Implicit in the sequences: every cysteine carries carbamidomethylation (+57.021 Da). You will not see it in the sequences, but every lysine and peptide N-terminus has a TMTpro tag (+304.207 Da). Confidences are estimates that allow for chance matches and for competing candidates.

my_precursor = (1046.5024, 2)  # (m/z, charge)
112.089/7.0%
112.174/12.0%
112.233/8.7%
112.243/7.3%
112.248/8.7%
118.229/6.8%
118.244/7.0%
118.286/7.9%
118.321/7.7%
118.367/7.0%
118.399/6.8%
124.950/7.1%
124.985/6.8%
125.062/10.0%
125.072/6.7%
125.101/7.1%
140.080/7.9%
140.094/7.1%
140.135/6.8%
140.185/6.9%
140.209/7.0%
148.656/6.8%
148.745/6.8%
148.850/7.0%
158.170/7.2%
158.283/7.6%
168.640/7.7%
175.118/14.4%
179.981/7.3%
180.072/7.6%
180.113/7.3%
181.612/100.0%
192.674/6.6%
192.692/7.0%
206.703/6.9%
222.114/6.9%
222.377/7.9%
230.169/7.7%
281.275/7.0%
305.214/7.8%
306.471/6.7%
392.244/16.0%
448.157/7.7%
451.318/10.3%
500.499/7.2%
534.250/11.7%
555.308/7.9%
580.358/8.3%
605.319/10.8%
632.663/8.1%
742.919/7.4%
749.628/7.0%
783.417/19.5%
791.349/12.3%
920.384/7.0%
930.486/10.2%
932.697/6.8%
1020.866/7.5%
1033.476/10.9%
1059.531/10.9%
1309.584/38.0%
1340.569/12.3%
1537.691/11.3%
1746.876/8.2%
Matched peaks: y10 = 1309.584 | b4 = 783.417 | b1 = 392.244 | y1 = 175.118 | y6 = 791.349 | y4 = 534.250 | y12 = 1537.691 | b6 = 1059.531 | y8 = 1033.476 | b5 = 930.486 | b2 = 555.308 | cleaved tag = 305.214 | y7 = 920.384
Best hit: SYIDFEIEQEETER
Match confidence: confident, 99%
Runners-up: -
Modifications: only the fixed ones | Molecular formula: C85[13C]7H139N19[15N]2O34 | Precursor mass error: -3.2 ppm | Bond coverage: 9 of 13 | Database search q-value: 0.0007 | Source protein: Crooked neck-like protein 1 (CRNKL1, Q9BZJ0) | Taxon: Homo sapiens | Stretches of unproven order: I3-D4, Q9-E10, E11-E13

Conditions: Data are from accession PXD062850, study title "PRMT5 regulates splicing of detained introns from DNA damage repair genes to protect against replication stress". Taxon: Homo sapiens. The sample: material: Merkel cell carcinoma cells. The digesting enzyme was trypsin. Acquisition details: instrument Orbitrap Eclipse, fragmentation HCD.